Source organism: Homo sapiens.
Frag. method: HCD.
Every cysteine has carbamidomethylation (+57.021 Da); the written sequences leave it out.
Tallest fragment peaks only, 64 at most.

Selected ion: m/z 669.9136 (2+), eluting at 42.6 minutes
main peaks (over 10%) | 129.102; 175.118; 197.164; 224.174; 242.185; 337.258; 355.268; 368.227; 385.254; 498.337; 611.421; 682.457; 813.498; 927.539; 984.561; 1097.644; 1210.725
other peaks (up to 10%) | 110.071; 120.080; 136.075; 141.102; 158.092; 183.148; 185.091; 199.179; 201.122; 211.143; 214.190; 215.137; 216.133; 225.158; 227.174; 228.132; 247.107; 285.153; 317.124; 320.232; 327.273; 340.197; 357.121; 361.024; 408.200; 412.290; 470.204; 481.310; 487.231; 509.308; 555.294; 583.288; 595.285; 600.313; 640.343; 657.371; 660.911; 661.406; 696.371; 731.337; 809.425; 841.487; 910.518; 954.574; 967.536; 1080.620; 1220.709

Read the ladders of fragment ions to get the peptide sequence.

Charge 2+ and m/z 669.9136 put the neutral mass of the precursor at 1337.813 Da.

y series, reading in from the C-terminus, initial value water plus a proton (19.018):
y1 175.118: +156.100 = R
y3 385.254: +210.136 = a mass that would fit L/I + P
y4 498.337: +113.083 = L/I
y5 611.421: +113.084 = L/I
y6 682.457: +71.036 = A
y7 813.498: +131.041 = M
y8 927.539: +114.041 = N
y9 984.561: +57.022 = G
y10 1097.644: +113.083 = L/I
y11 1210.725: +113.081 = L/I
Mass difference, last y ion to MH+: 128.09 = K

With a proton (1.007) as the starting point, the b ladder from the N-terminus reads:
b2 242.185: +241.178 = a mass that would fit K + L/I
b3 355.268: +113.083 = L/I
b4 412.290: +57.022 = G
b6 657.371: +245.081 = a mass that would fit M + N
b8 841.487: +184.116 = a mass that would fit A + L/I
b9 954.574: +113.087 = L/I
Interval from the last b ion to the full peptide (MH+ less H2O): 366.24 = a stretch that the mass alone does not identify

These steps get as far as KLLGNMALL<210.136>R, leaving the gaps open. L stands for leucine or isoleucine, which have the same mass.

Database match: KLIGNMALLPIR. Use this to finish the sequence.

Gap 210.136 -> PI (210.137)
Whole peptide: calculated 1337.822 Da, measured 1337.813.

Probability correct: 0.99
Identified fragments:
y10 1097.64
y9 984.56
y6 682.46
y3 385.25
y11 1210.73
y1 175.12
y7 813.50
y5 611.42
y4 498.34
y3-NH3 368.23
y8 927.54
b3-H2O 337.26
b2-H2O 224.17
b3 355.27
b2 242.19
b2-NH3 225.16
b5-NH3 509.31
y4-NH3 481.31
LI-CO internal 199.18
p-NH3(2+) 661.41
b9 954.57
a3 327.27
y9-NH3 967.54
LP-CO internal 183.15
LP internal 211.14
b4 412.29
IGN internal 285.15
y8-NH3 910.52
y10-NH3 1080.62
b8 841.49
b6 657.37
LI internal 227.17
p-H2O(2+) 660.91
a2 214.19
NMA internal 317.12
b6-NH3 640.34
y1-NH3 158.09